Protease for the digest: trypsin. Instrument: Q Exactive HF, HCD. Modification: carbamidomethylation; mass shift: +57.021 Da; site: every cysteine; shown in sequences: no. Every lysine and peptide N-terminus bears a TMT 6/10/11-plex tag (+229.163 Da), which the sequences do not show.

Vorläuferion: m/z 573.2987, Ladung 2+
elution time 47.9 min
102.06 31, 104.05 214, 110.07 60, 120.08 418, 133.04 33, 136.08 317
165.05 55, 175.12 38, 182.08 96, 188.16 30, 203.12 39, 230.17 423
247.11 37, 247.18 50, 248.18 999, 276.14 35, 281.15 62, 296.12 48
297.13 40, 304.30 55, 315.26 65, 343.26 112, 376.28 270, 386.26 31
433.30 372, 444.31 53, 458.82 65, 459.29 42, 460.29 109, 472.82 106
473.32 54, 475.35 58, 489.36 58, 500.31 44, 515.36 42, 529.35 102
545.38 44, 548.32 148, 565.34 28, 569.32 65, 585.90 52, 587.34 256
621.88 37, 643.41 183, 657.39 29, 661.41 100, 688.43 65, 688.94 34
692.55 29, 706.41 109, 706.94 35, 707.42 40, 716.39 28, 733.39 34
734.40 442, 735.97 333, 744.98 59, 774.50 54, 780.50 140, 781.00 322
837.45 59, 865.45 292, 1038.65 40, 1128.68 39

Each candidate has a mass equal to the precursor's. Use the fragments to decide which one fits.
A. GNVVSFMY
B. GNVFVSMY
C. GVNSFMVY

Answer: C, GVNSFMVY. Matches (b and y ions) = 2 for A, 2 for B and 7 for C.

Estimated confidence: 0.99
Matched peaks: 104.05 imm. M, 120.08 imm. F, 136.08 imm. Y, 182.08 y_1, 230.17 cleaved tag, 281.15 y_2, 386.26 b_2, 500.31 b_3, 569.32 b_4-18, 587.34 b_4, 706.41 a_5, 716.39 b_5-18, 734.40 b_5, 837.45 a_6, 865.45 b_6